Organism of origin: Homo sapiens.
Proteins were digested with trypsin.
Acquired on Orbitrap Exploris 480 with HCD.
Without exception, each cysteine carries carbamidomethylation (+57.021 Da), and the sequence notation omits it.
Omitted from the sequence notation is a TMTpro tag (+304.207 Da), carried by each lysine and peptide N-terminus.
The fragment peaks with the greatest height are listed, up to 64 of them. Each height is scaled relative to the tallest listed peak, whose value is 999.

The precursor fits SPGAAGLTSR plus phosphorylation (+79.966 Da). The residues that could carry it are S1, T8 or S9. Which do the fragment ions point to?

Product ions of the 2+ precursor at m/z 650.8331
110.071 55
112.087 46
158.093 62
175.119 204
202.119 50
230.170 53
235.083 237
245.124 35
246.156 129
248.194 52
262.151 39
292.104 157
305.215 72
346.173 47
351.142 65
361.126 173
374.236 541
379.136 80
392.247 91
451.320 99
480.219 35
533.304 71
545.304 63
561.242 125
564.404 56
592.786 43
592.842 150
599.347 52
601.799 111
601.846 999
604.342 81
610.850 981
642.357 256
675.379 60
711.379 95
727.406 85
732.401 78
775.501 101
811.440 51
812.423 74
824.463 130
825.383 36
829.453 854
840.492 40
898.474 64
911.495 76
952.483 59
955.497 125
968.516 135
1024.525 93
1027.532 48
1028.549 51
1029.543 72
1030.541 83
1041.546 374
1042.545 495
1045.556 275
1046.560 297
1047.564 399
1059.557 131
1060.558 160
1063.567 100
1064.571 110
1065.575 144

Site = S1; peptide = S(+79.97)PGAAGLTSR. Ion evidence (y6 at 604.342, y8 at 732.401 and y9 at 829.453) fits S1, not T8. Fits S1, not S9: y6 at 604.342, y8 at 732.401 and y9 at 829.453.

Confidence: 0.99
What each peak is: {"112.09": "imm R-17", "158.09": "y1-17", "175.12": "y1", "245.12": "y2-17", "262.15": "y2", "305.22": "intact tag", "346.17": "y3-17", "533.30": "y5", "599.35": "b4-98", "601.85": "prec-98(2+)", "604.34": "y6", "675.38": "y7", "727.41": "b6-98", "732.40": "y8", "811.44": "y9-18", "812.42": "y9-17", "825.38": "b6", "829.45": "y9", "840.49": "b7-98"}